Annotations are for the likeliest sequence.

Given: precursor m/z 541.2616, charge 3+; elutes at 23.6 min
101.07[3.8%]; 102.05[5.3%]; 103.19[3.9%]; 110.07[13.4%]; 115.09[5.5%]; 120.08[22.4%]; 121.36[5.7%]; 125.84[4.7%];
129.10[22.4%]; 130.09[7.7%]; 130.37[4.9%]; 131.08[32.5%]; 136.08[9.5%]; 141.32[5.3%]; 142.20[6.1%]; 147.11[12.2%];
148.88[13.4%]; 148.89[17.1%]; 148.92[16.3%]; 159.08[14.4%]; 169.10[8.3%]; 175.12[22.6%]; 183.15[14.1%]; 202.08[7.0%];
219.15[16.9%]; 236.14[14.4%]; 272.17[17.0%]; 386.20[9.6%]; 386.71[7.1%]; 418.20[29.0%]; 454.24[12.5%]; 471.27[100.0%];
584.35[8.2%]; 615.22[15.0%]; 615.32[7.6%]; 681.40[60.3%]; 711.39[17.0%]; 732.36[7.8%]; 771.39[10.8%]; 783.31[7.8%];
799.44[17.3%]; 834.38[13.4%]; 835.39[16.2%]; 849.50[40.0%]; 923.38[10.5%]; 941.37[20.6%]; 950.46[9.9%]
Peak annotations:
m/z 101.07: immonium Q
m/z 110.07: immonium H
m/z 131.08: a2
m/z 159.08: b2
m/z 169.10: internal PA
m/z 175.12: y1
m/z 236.14: y4(2+)
m/z 454.24: y4-NH3
m/z 471.27: y4
m/z 584.35: y5
m/z 615.32: y11-H2O(2+)
m/z 681.40: y6
m/z 732.36: y13(2+)
m/z 849.50: y8
m/z 923.38: b9-H2O
m/z 941.37: b9
Candidate peptides:
* SATDC[Carbamidomethyl]HTPAPLPAQR [0.90]
Chemical formula: C67H108N22O23S; Calculated monoisotopic mass: 1620.7678 Da; Precursor error: -3.0 ppm; Intensity explained: 50%; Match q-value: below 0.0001; Measured neutral mass: 1620.763 Da; Order taken from the database: S1-A2, T3-T7, P8-A9, P12-Q14

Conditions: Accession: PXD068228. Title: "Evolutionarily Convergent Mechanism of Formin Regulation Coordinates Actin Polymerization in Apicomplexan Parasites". The sample is from Toxoplasma gondii ME49. Sample details: strain: ME49; extract: in-gel tryptic digest. The sample was digested using trypsin. The spectra were recorded on Orbitrap Eclipse.